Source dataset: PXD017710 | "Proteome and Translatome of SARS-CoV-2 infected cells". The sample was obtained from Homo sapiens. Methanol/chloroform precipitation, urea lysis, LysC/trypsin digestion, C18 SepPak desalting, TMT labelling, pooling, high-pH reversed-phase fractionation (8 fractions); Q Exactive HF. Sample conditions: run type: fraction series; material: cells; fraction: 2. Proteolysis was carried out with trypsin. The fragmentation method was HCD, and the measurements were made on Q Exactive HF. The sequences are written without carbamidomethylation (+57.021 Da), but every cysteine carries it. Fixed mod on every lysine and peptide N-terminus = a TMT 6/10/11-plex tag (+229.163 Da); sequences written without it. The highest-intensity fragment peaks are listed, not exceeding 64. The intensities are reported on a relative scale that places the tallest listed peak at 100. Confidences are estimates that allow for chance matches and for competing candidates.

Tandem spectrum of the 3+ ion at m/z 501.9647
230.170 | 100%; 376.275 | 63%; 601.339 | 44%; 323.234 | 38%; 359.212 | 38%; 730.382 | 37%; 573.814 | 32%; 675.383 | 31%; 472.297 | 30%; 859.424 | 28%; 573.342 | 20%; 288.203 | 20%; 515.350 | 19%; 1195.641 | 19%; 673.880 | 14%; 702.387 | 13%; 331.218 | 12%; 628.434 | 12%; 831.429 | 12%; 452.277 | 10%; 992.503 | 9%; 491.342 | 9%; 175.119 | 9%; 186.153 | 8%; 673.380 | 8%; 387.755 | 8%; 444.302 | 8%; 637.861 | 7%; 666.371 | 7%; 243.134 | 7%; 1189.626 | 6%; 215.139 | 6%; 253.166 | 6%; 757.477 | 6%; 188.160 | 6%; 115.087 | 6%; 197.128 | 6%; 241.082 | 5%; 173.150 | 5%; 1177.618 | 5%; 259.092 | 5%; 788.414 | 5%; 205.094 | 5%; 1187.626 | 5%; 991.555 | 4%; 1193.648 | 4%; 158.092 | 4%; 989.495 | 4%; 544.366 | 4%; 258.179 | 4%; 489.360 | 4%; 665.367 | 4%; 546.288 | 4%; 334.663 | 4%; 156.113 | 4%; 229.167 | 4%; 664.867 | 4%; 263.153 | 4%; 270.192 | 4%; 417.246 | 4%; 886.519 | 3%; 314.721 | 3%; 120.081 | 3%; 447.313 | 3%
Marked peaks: 376.275 -> y1 +K; 323.234 -> y3^2 +LR; 387.755 -> y4^2 +E; 452.277 -> y5^2 +E; 573.342 -> y7^2 +LE; 359.212 -> b1 +E; 472.297 -> b2 +L; 601.339 -> b3 +E; 730.382 -> b4 +E; 859.424 -> b5 +E; 515.350 -> y2-NH3; 258.179 -> y2-NH3^2; 628.434 -> y3-NH3; 314.721 -> y3-NH3^2; 757.477 -> y4-NH3; 886.519 -> y5-NH3; 331.218 -> a1; 444.302 -> a2; 702.387 -> a4; 831.429 -> a5; 215.139 -> int LE-CO; 241.082 -> int EE-H2O; 243.134 -> int LE; 259.092 -> int EE; 270.192 -> int LR; 230.170 -> whole tag
Assignment: ELEEELRK
Estimated probability: 0.95
Lower-ranked matches: none close
Molecular formula: C60[13C]8H116N14[15N]2O21 | Calculated mass: 1502.8710 Da | Precursor error: +0.8 ppm | Share of listed intensity explained: 65% | Cleavages seen: 6 of 7 | Taxon: Homo sapiens | Neutral mass: 1502.872 Da | Order not shown by the fragments: L6-R7